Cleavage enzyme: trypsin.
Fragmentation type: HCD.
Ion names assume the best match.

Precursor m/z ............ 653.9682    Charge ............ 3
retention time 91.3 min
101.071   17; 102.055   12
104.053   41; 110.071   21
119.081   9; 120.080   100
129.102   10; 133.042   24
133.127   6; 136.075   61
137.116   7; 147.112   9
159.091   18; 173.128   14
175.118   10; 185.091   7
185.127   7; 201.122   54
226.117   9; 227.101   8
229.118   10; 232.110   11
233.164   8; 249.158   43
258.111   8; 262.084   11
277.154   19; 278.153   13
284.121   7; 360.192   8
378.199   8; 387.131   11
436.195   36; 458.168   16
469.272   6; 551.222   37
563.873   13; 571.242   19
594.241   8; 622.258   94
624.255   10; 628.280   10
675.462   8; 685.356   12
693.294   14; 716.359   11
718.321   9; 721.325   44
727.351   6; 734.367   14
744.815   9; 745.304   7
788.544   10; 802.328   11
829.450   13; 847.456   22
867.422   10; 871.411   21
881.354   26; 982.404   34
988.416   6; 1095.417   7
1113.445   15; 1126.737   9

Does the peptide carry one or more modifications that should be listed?
Yes, the following: carbamidomethylation on C10 and carbamidomethylation on C15.

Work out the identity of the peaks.
175.118: y1 +R
436.195: y3 +TC(cam)
551.222: y4 +D
622.258: y5 +A
721.325: y6 +V
881.354: y7 +C(cam)
982.404: y8 +T
1113.445: y9 +M
277.154: b2 +YL
378.199: b3 +T
734.367: b6 +VEQ
847.456: b7 +I
360.192: b3-18
716.359: b6-18
249.158: a2
173.128: int. TV-28
201.122: int. TV
229.118: int. VE
262.084: int. TC(cam)
101.071: imm Q
102.055: imm E
104.053: imm M
133.042: imm C(cam)
136.075: imm Y

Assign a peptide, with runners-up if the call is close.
{"YLTVEQIMTC(cam)VADTC(cam)R": "very strong"}

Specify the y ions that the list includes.
y1, y3, y4, y5, y6, y7, y8 and y9.

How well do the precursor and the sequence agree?
Calculated m/z 653.9706 implies an error of -3.7 ppm.

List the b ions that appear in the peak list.
b2, b3, b6 and b7.

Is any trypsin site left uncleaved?
None present.